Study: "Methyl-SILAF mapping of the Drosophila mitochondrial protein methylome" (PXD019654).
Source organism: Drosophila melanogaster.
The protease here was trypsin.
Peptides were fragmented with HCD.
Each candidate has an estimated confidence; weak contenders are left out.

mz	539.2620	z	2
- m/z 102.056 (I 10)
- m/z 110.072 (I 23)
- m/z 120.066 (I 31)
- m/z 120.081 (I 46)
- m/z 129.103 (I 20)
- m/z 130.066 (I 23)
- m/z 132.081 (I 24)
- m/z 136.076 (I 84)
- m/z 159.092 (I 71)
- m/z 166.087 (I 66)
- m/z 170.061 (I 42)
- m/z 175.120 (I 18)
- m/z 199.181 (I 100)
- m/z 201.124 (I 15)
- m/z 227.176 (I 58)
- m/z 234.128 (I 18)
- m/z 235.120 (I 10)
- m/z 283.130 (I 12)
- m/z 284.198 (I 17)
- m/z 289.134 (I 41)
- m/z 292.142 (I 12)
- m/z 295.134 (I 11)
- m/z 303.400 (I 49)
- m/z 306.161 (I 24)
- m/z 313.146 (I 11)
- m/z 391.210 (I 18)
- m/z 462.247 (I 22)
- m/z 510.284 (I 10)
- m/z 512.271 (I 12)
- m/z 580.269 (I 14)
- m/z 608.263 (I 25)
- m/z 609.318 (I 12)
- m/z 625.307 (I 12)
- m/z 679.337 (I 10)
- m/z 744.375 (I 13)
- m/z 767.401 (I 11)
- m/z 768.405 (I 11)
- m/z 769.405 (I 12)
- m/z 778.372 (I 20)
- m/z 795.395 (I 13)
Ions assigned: 120.066 = y(1)+; 283.130 = y(2)+; 744.375 = y(7)+; 313.146 = b(5)++; 795.395 = b(7)+; 102.056 = y(1)-H2O+; 306.161 = a(2)+; 767.401 = a(7)+; 292.142 = int(GPH); 391.210 = int(GPHV); 110.072 = Imm-H; 120.081 = Imm-F; 136.076 = Imm-Y; 159.092 = Imm-W
Candidate sequences: {"WFGPHVAYT": "moderate"}
Observed mass: 1076.509 Da